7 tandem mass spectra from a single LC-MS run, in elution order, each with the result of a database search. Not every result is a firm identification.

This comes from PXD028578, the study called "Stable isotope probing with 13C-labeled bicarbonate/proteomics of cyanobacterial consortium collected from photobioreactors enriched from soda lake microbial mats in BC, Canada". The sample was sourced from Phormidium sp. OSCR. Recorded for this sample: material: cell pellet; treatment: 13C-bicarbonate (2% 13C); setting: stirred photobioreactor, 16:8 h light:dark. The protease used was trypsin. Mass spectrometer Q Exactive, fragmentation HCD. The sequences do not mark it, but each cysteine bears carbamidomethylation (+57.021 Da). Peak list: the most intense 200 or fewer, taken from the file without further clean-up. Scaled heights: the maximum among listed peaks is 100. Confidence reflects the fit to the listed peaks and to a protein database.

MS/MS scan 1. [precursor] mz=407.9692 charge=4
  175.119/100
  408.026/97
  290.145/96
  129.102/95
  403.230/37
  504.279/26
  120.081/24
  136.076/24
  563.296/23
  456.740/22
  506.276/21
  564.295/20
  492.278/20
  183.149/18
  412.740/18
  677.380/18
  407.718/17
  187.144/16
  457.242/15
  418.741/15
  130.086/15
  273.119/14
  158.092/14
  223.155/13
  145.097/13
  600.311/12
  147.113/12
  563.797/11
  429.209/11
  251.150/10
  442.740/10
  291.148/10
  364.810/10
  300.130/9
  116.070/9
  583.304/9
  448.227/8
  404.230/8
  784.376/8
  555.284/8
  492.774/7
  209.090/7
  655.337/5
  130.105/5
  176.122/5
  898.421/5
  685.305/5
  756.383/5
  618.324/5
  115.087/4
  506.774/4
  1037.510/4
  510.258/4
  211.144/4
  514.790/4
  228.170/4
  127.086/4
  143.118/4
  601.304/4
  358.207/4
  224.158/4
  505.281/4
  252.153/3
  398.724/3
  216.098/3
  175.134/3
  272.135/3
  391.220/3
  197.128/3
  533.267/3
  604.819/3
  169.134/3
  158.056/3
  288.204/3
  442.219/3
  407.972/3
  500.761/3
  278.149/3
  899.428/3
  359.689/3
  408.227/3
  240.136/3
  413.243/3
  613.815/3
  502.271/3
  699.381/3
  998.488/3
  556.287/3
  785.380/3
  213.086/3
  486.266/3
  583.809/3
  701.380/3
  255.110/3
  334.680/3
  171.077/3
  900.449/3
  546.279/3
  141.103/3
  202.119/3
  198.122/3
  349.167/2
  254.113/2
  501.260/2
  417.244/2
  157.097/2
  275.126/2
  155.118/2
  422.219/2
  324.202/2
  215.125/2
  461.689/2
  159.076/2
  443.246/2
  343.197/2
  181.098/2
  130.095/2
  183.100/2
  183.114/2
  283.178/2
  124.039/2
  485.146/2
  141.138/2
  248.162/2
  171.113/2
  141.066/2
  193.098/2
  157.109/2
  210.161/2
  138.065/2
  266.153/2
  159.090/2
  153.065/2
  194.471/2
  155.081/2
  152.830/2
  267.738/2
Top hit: KVNEGRPMVNTIDR - confident, 99%
Ions assigned: 175.12 = y1; 290.15 = y2; 403.23 = y3; 202.12 = y3(2+); 504.28 = y4; 618.32 = y5; 228.17 = b2; 391.22 = b7(2+); 456.74 = b8(2+); 506.28 = b9(2+); 563.30 = b10(2+); 613.82 = b11(2+); 157.11 = y1-H2O; 158.09 = y1-NH3; 272.14 = y2-H2O; 273.12 = y2-NH3; 486.27 = y4-H2O; 600.31 = y5-H2O; 699.38 = y6-H2O; 210.16 = b2-H2O; 211.14 = b2-NH3; 324.20 = b3-H2O; 448.23 = b8-NH3(2+); 604.82 = b11-H2O(2+); 407.97 = parent(4+); 216.10 = NT internal; 176.12 = y1 iso1; 291.15 = y2 iso1; 404.23 = y3 iso1; 408.23 = parent(4+) iso1; 457.24 = b8(2+) iso1; 505.28 = y4 iso1; 506.77 = b9(2+) iso1; 563.80 = b10(2+) iso1

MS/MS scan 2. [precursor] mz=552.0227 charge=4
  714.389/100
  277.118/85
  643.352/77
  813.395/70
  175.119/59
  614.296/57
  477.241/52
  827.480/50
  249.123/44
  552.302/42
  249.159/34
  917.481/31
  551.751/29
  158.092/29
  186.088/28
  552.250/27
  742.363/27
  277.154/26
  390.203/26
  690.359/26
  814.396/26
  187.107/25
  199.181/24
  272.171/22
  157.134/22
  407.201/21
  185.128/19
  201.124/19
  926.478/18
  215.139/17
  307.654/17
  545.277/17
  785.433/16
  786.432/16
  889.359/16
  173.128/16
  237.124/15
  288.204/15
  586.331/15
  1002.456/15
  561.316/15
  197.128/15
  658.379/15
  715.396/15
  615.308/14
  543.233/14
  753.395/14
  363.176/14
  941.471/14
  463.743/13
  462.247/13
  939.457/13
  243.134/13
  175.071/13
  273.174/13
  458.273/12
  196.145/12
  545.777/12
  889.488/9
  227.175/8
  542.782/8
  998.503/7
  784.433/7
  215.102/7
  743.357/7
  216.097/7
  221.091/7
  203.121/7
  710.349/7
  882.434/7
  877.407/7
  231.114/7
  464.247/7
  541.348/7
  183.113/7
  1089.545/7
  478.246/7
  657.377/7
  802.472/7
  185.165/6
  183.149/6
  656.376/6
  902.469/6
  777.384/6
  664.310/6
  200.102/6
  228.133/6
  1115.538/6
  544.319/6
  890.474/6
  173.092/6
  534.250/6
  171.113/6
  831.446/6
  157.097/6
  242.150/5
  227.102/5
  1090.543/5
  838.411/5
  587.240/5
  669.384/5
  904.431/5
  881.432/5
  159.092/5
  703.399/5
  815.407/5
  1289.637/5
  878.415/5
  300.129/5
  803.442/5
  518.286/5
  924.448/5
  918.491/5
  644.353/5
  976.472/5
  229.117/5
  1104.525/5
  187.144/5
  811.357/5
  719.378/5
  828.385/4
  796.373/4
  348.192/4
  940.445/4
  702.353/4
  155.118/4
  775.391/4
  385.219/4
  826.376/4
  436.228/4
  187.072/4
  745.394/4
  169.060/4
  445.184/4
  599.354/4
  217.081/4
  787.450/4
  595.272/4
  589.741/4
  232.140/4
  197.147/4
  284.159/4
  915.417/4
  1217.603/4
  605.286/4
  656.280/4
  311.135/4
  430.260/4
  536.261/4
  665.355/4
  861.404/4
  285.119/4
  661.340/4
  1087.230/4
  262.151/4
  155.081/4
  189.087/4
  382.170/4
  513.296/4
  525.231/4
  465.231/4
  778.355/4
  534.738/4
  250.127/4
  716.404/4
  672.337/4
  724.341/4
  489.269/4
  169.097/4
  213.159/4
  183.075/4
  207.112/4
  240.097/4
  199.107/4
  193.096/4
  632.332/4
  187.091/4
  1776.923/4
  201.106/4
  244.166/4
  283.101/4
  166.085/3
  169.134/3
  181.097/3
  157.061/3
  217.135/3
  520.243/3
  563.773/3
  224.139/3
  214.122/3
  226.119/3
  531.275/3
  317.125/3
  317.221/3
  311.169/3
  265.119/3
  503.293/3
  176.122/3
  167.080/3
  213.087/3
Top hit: SSQADRDELLYIAQHSQSR picked at isotope +1 - confident, 99%
Ions assigned: 175.12 = y1; 262.15 = y2; 390.20 = y3; 477.24 = y4; 614.30 = y5; 307.65 = y5(2+); 742.36 = y6; 813.40 = y7; 407.20 = y7(2+); 926.48 = y8; 463.74 = y8(2+); 1089.55 = y9; 545.28 = y9(2+); 175.07 = b2; 889.36 = b8; 445.18 = b8(2+); 1002.46 = b9; 1115.54 = b10; 158.09 = y1-NH3; 724.34 = y6-H2O; 796.37 = y7-NH3; 157.06 = b2-H2O; 285.12 = b3-H2O; 348.19 = YIA internal; 176.12 = y1 iso1; 464.25 = y8(2+) iso1; 478.25 = y4 iso1; 545.78 = y9(2+) iso1; 814.40 = y7 iso1; 1090.54 = y9 iso1

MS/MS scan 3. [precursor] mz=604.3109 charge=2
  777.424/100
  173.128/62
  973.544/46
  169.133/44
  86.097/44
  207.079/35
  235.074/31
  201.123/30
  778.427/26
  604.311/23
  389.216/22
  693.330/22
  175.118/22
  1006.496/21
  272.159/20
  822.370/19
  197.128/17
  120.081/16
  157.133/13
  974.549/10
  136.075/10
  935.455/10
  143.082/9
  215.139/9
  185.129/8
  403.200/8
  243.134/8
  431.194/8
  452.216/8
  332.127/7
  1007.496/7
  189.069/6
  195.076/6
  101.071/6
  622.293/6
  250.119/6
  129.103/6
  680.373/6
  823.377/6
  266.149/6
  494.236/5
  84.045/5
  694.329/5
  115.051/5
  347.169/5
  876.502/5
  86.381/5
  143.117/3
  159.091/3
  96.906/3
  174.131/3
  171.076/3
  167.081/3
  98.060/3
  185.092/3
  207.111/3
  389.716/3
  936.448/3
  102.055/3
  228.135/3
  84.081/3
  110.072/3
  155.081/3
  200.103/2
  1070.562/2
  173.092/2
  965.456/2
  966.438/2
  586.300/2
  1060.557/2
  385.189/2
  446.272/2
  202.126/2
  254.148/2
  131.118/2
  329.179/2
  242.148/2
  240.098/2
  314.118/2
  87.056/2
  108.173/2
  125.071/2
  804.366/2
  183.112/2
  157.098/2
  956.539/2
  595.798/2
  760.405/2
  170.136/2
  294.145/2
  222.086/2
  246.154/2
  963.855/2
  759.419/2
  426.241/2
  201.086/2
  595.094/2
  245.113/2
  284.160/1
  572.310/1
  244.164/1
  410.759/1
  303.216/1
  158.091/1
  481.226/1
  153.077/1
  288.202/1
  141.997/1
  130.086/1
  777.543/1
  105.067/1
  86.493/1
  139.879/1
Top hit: SIALEAQFGDR picked at isotope +1 - confident, 99%
Ions assigned: 175.12 = y1; 347.17 = y3; 494.24 = y4; 622.29 = y5; 693.33 = y6; 822.37 = y7; 935.46 = y8; 1006.50 = y9; 201.12 = b2; 272.16 = b3; 158.09 = y1-NH3; 804.37 = y7-H2O; 183.11 = b2-H2O; 254.15 = b3-H2O; 173.13 = a2; 244.16 = a3; 84.05 = Imm-E-H2O; 86.10 = Imm-L/I; 101.07 = Imm-Q; 102.06 = Imm-E; 120.08 = Imm-F; 174.13 = a2 iso1; 202.13 = b2 iso1; 694.33 = y6 iso1; 823.38 = y7 iso1; 1007.50 = y9 iso1

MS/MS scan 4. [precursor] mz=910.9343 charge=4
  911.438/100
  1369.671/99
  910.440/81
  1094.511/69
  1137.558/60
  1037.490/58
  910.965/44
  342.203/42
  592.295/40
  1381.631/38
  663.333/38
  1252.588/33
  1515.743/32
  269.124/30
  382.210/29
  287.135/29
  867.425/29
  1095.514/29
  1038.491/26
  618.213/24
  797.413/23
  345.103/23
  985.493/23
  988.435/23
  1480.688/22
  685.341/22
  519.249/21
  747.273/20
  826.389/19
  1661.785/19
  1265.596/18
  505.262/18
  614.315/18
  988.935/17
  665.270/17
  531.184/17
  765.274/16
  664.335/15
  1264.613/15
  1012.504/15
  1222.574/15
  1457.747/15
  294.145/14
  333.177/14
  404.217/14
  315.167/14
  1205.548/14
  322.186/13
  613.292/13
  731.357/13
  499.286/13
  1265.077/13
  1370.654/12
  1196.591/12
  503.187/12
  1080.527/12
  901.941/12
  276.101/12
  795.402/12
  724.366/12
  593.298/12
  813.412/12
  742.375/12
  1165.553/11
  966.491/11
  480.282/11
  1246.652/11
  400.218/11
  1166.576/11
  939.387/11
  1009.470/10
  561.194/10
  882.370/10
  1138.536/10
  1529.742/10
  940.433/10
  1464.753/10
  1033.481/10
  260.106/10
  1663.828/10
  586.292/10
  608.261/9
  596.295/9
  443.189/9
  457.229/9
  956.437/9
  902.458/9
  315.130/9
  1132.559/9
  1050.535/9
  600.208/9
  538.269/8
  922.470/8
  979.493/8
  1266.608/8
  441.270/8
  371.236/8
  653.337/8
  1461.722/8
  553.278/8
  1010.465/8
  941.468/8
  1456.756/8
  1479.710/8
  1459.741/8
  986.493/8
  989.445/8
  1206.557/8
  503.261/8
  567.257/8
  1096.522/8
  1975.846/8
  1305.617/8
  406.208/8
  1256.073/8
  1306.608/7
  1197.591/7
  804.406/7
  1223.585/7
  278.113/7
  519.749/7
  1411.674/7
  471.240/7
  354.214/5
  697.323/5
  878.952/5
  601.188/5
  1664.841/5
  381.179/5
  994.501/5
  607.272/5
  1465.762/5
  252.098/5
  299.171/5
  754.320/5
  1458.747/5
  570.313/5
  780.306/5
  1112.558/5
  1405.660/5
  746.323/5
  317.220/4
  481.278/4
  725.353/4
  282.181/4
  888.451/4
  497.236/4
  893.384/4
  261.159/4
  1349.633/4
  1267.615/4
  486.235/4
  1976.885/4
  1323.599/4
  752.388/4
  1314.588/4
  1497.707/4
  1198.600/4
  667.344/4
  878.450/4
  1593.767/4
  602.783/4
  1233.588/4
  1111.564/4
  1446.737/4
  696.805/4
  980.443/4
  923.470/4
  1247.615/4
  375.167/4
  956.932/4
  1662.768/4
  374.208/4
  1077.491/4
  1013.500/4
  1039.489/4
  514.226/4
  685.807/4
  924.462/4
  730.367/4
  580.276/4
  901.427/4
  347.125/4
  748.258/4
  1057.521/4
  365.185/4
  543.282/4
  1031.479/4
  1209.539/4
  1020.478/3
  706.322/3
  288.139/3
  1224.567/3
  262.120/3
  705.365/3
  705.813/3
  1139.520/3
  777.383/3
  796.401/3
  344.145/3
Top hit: SQSLVDGAAQAVYNKFPYTTQM[Oxidation]QGPNYASTAEGK picked at isotope +2 - probable, 85%
Ions assigned: 333.18 = y3; 404.22 = y4; 505.26 = y5; 592.30 = y6; 663.33 = y7; 826.39 = y8; 940.43 = y9; 1037.49 = y10; 519.25 = y10(2+); 1094.51 = y11; 1222.57 = y12; 980.44 = y18(2+); 1405.66 = y25(2+); 315.17 = y3-H2O; 1077.49 = y11-NH3; 1205.55 = y12-NH3; 602.78 = y12-H2O(2+); 1515.74 = b15-NH3; 269.12 = GPN internal; 299.17 = QAV internal; 315.13 = DGAA internal; 375.17 = PNY internal; 406.21 = YNK internal; 553.28 = YNKF internal; 519.75 = y10(2+) iso1; 593.30 = y6 iso1; 664.34 = y7 iso1; 1038.49 = y10 iso1; 1039.49 = y10 iso2; 1095.51 = y11 iso1; 1096.52 = y11 iso2; 1206.56 = y12-NH3 iso1; 1223.59 = y12 iso1

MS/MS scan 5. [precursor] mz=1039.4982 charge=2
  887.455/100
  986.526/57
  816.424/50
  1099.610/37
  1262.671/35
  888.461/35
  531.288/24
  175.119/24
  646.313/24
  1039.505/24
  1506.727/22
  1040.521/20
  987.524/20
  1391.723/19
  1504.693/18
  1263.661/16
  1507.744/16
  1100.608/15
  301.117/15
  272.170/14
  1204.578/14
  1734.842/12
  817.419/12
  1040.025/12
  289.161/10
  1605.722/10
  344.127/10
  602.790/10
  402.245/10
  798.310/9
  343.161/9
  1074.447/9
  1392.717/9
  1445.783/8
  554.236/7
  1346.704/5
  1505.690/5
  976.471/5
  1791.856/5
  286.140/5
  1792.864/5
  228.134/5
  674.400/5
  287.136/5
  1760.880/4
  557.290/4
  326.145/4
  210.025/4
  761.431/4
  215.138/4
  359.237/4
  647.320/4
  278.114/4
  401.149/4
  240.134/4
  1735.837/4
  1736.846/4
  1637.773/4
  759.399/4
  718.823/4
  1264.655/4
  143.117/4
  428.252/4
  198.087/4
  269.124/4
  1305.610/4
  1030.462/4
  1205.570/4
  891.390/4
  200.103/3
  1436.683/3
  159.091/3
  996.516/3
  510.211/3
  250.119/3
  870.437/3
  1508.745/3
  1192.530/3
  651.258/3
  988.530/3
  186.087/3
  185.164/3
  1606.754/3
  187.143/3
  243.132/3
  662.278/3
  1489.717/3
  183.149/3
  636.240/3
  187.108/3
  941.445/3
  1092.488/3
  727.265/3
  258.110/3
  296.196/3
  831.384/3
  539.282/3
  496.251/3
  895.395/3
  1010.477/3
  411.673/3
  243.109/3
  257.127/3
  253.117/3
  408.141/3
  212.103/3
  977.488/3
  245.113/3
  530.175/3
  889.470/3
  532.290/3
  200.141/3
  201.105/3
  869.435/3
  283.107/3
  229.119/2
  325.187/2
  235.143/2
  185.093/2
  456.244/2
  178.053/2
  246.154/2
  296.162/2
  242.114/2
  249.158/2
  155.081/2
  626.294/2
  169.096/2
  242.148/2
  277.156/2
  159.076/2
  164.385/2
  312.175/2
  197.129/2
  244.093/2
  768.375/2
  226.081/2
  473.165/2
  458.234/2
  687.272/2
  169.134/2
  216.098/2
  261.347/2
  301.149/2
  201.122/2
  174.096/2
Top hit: AGGTGPMDEYLVAGIDEINR - confident, 99%
Ions assigned: 175.12 = y1; 289.16 = y2; 402.25 = y3; 531.29 = y4; 646.31 = y5; 759.40 = y6; 816.42 = y7; 887.46 = y8; 986.53 = y9; 1099.61 = y10; 1262.67 = y11; 1391.72 = y12; 1506.73 = y13; 1637.77 = y14; 1734.84 = y15; 1791.86 = y16; 186.09 = b3; 287.14 = b4; 687.27 = b8; 869.44 = y8-H2O; 870.44 = y8-NH3; 1489.72 = y13-NH3; 269.12 = b4-H2O; 326.15 = b5-H2O; 554.24 = b7-H2O; 798.31 = b9-H2O; 1074.45 = b11-H2O; 155.08 = GP internal; 159.08 = GT internal; 198.09 = GGT-H2O internal; 200.14 = IN-CO internal; 201.12 = ID-CO internal; 215.14 = EI-CO internal; 216.10 = GGT internal; 228.13 = IN internal; 229.12 = ID internal; 242.15 = AGI internal; 243.13 = EI internal; 249.16 = YL-CO internal; 277.16 = YL internal; 286.14 = GID internal; 344.13 = PMD internal; 401.15 = GPMD internal; 408.14 = DEY internal; 532.29 = y4 iso1; 647.32 = y5 iso1; 888.46 = y8 iso1; 889.47 = y8 iso2; 987.52 = y9 iso1; 988.53 = y9 iso2; 1100.61 = y10 iso1; 1392.72 = y12 iso1; 1735.84 = y15 iso1; 1736.85 = y15 iso2; 1792.86 = y16 iso1

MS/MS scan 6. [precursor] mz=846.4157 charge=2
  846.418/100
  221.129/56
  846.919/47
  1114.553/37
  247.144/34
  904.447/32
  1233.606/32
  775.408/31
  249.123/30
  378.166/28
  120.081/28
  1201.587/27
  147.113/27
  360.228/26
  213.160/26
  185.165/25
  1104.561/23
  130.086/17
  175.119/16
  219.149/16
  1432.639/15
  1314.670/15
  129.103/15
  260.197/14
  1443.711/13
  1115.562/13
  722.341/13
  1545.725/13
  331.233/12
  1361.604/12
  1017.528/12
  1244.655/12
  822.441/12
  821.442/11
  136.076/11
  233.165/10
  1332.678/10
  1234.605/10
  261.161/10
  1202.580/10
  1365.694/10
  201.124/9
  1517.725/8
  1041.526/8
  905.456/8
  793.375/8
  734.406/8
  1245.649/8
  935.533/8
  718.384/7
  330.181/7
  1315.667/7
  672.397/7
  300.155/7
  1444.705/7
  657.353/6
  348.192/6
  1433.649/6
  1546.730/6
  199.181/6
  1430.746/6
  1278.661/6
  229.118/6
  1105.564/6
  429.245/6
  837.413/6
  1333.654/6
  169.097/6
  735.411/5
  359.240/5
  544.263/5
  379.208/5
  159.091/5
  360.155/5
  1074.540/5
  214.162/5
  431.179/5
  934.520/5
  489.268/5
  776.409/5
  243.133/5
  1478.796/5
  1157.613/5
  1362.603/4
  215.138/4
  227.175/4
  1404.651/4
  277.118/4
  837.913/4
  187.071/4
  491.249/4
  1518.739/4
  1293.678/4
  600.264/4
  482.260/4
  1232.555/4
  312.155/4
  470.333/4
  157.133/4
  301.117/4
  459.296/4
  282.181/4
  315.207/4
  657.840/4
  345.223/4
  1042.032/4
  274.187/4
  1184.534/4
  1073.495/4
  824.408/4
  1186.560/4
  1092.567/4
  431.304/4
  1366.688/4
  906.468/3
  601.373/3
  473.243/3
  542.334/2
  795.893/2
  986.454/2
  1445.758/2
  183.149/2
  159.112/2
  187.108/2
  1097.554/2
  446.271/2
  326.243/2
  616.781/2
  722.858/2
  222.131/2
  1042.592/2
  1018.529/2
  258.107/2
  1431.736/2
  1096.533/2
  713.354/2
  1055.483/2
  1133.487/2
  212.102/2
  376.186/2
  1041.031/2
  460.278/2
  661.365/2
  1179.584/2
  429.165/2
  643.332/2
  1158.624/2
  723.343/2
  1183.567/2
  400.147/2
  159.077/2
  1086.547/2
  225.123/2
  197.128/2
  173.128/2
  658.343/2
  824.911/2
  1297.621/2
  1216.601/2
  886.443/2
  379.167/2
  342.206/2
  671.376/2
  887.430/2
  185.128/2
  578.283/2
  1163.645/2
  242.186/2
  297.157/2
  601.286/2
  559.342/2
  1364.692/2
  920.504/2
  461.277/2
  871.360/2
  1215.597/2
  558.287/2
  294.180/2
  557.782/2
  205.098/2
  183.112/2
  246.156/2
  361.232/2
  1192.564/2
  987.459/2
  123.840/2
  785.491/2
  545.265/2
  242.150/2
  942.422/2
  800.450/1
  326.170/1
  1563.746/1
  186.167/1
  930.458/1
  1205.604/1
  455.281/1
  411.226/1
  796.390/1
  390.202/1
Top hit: no peptide assigned

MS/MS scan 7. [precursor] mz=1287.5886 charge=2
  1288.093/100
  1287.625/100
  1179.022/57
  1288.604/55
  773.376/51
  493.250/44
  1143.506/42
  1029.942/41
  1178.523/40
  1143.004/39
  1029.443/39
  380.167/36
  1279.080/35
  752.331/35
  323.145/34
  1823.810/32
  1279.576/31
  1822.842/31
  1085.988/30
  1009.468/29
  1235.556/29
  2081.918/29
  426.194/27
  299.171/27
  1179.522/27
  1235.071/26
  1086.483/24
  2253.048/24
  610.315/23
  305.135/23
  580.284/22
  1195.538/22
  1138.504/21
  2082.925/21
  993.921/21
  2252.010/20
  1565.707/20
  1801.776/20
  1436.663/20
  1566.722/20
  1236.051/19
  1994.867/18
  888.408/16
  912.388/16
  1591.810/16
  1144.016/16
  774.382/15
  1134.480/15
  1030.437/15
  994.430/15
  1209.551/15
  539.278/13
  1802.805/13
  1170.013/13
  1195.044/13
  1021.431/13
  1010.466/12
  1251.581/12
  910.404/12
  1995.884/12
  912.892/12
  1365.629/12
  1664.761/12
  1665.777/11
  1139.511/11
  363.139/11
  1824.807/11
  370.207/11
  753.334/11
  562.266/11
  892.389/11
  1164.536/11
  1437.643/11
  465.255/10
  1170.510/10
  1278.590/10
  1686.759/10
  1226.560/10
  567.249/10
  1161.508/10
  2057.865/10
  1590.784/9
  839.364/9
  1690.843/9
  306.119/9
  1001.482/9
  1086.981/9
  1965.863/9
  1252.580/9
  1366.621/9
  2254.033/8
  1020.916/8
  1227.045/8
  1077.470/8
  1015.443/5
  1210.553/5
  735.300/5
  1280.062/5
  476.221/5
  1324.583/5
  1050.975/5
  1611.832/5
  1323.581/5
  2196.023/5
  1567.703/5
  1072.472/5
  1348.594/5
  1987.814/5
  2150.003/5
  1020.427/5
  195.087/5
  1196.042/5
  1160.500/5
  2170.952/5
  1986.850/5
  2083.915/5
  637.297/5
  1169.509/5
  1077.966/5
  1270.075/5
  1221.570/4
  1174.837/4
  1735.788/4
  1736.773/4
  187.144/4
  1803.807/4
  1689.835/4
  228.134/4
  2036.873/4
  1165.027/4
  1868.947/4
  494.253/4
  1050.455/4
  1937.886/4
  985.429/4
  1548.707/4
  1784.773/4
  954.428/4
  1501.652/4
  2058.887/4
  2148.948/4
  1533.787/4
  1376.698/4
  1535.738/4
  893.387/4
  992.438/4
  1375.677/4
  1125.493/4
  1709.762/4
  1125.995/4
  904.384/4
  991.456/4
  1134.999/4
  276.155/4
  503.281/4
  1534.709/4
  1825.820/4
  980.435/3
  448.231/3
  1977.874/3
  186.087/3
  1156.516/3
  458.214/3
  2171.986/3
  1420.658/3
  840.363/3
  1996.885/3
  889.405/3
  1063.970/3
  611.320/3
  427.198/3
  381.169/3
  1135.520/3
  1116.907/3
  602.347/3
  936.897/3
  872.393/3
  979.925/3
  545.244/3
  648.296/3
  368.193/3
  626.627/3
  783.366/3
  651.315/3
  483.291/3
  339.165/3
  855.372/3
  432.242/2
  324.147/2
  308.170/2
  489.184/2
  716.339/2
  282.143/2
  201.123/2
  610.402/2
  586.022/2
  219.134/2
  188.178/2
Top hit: ANHGLSGDSAVEANSYLDYAINALS and a sodium ion in place of a proton (+21.982 Da), position not fixed by the fragments - probable, 90%
Ions assigned: 219.13 = y2; 888.41 = y8; 1001.48 = y9; 1164.54 = y10; 1251.58 = y11; 1365.63 = y12; 1436.66 = y13; 1565.71 = y14; 1664.76 = y15; 1735.79 = y16; 1822.84 = y17; 1937.89 = y18; 1994.87 = y19; 2081.92 = y20; 2252.01 = y22; 1195.04 = y23(2+); 186.09 = b2; 323.15 = b3; 380.17 = b4; 493.25 = b5; 580.28 = b6; 637.30 = b7; 752.33 = b8; 839.36 = b9; 910.40 = b10; 1009.47 = b11; 1138.50 = b12; 1209.55 = b13; 1323.58 = b14; 1686.76 = b17; 1823.81 = b18; 912.39 = b18(2+); 1986.85 = b19; 993.92 = b19(2+); 2057.87 = b20; 1029.44 = b20(2+); 2170.95 = b21; 1085.99 = b21(2+); 1143.00 = b22(2+); 1178.52 = b23(2+); 1235.07 = b24(2+); 201.12 = y2-H2O; 1348.59 = y12-NH3; 1548.71 = y14-NH3; 1977.87 = y19-NH3; 305.14 = b3-H2O; 306.12 = b3-NH3; 363.14 = b4-NH3; 476.22 = b5-NH3; 562.27 = b6-H2O; 735.30 = b8-NH3; 892.39 = b10-H2O; 991.46 = b11-H2O; 992.44 = b11-NH3; 985.43 = b19-NH3(2+); 1020.43 = b20-H2O(2+); 1020.92 = b20-NH3(2+); 1077.47 = b21-NH3(2+); 1134.48 = b22-NH3(2+); 1169.51 = b23-H2O(2+); 1170.01 = b23-NH3(2+); 1226.56 = b24-NH3(2+); 465.26 = a5; 1278.59 = parent-H2O(2+); 1279.08 = parent-NH3(2+); 195.09 = HG internal; 228.13 = IN internal; 299.17 = AIN internal; 308.17 = HGL internal; 370.21 = AINA internal; 324.15 = b3 iso1; 381.17 = b4 iso1; 494.25 = b5 iso1; 753.33 = b8 iso1; 840.36 = b9 iso1; 889.41 = y8 iso1; 893.39 = b10-H2O iso1; 912.89 = b18(2+) iso1; 994.43 = b19(2+) iso1; 1010.47 = b11 iso1; 1029.94 = b20(2+) iso1; 1030.44 = b20(2+) iso2; 1077.97 = b21-NH3(2+) iso1; 1086.48 = b21(2+) iso1; 1086.98 = b21(2+) iso2; 1139.51 = b12 iso1; 1143.51 = b22(2+) iso1; 1144.02 = b22(2+) iso2; 1170.51 = b23-NH3(2+) iso1; 1179.02 = b23(2+) iso1; 1179.52 = b23(2+) iso2; 1195.54 = y23(2+) iso1; 1196.04 = y23(2+) iso2; 1210.55 = b13 iso1; 1252.58 = y11 iso1; 1279.58 = parent-NH3(2+) iso1; 1324.58 = b14 iso1; 1366.62 = y12 iso1; 1566.72 = y14 iso1; 1665.78 = y15 iso1; 1824.81 = b18 iso1; 1825.82 = b18 iso2; 1995.88 = y19 iso1; 1996.89 = y19 iso2; 2082.93 = y20 iso1; 2083.92 = y20 iso2